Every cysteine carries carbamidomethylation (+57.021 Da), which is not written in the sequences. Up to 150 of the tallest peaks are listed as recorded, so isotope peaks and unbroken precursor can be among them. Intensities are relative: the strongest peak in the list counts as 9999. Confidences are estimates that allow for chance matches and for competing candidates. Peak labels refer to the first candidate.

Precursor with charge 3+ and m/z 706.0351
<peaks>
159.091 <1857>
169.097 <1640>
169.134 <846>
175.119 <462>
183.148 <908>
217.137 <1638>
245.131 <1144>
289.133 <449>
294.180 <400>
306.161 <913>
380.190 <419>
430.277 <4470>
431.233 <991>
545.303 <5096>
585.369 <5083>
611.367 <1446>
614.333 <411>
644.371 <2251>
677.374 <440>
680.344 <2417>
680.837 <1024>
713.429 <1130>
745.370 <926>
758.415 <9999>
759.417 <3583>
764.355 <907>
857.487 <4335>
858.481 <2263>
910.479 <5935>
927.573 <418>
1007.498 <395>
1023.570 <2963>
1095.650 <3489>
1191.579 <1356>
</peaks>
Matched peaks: 175.119 -> y1+; 217.137 -> a2+; 245.131 -> b2+; 430.277 -> y4+; 545.303 -> y5+; 614.333 -> b5+; 644.371 -> y6+; 745.370 -> b6+; 758.415 -> y7+; 759.417 -> y7+ 13C; 857.487 -> y8+
Possible peptides:
1. LMLQQMIDASQVNVN(+0.98)GVVR: toss-up
2. IMLQQMIDASQVNVN(+0.98)GVVR: toss-up

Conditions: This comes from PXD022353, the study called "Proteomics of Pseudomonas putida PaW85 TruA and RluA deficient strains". Taxonomy: Pseudomonas putida KT2440. Sample details: strain: PaW85 (KT2440 isogenic); material: whole cells; genotype: wild type; medium: M9 glucose + casamino acids; time: mid-log phase. enzyme=trypsin. MS used: LTQ Orbitrap XL.